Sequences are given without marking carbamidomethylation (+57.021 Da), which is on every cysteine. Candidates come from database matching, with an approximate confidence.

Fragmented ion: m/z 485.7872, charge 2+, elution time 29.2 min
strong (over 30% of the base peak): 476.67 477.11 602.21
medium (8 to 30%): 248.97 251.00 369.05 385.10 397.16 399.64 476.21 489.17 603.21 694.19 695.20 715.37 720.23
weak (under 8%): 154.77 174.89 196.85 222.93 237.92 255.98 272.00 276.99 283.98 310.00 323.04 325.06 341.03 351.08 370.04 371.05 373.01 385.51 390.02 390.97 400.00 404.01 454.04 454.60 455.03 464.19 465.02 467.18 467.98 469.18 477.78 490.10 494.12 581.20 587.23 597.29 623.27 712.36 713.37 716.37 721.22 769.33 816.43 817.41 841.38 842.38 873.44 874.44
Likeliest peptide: PGTIIVNTR (very strong)
Chemical formula: C42H75N13O13 | Theoretical neutral mass: 969.5607 Da | Precursor error: -0.9 ppm | Share of listed intensity explained: 47% | Residues the ladder does not order: N7-T8
Peak identities:
174.89: y1
237.92: b3-H2O
255.98: b3
351.08: b4-H2O
369.05: b4
370.04: b4 isotope
373.01: y3-NH3
390.02: y3
390.97: y3 isotope
399.64: y7-H2O++
464.19: b5-H2O
465.02: b5-H2O isotope
476.67: precursor-H2O++
489.17: y4
490.10: y4 isotope
581.20: b6
602.21: y5
603.21: y5 isotope
715.37: y6
716.37: y6 isotope
816.43: y7
873.44: y8
874.44: y8 isotope

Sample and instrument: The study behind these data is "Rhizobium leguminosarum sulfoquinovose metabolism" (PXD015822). Organism: Rhizobium cf. leguminosarum. Sample details: material: whole cell lysate; treatment: sulfoquinovose. Digest: trypsin. Instrument = LTQ Orbitrap Elite; fragmentation = CID. Low-resolution MS/MS; allow 0.5 m/z on fragment masses.